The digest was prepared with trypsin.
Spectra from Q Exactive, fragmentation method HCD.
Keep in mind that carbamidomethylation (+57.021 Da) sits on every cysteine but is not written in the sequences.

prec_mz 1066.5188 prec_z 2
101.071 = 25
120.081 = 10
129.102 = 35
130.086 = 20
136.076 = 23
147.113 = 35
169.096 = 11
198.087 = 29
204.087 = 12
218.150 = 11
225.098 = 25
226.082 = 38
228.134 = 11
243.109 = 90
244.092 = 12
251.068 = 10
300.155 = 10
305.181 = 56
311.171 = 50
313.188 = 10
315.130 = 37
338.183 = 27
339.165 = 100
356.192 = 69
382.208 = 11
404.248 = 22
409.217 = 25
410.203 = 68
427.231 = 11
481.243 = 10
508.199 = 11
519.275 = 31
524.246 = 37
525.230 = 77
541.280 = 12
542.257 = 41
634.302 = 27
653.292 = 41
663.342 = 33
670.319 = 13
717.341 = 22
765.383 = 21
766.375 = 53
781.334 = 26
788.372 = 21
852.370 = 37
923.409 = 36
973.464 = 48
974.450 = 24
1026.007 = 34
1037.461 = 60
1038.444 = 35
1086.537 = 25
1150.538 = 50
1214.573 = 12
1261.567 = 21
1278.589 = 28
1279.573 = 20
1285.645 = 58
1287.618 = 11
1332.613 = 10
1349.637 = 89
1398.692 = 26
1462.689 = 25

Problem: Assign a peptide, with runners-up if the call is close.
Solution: QNLADQIAQLNAAM(ox)DDVSAK
Reliability: very high

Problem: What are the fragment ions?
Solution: 101.071 (a1+), 129.102 (y1-H2O+), 130.086 (y1-NH3+), 147.113 (y1+), 218.150 (y2+), 225.098 (b2-H2O+), 226.082 (b2-NH3+), 228.134 (int. NL), 243.109 (b2+), 244.092 (int. DQ), 300.155 (int. LAD), 305.181 (y3+), 313.188 (int. QIA), 315.130 (int. ADQ), 338.183 (b3-H2O+), 339.165 (b3-NH3+), 356.192 (b3+), 404.248 (y4+), 409.217 (b4-H2O+), 410.203 (b4-NH3+), 427.231 (b4+), 519.275 (y5+), 524.246 (b5-H2O+), 525.230 (b5-NH3+), 542.257 (b5+), 634.302 (y6+), 653.292 (b6-NH3+), 670.319 (b6+), 717.341 (y7-CH4SO+), 765.383 (b7-H2O+), 766.375 (b7-NH3+), 781.334 (y7+), 788.372 (y8-CH4SO+), 852.370 (y8+), 923.409 (y9+), 1037.461 (y10+), 1086.537 (y11-CH4SO+), 1150.538 (y11+), 1261.567 (y12-NH3+), 1278.589 (y12+), 1285.645 (y13-CH4SO+), 1332.613 (y13-NH3+), 1349.637 (y13+)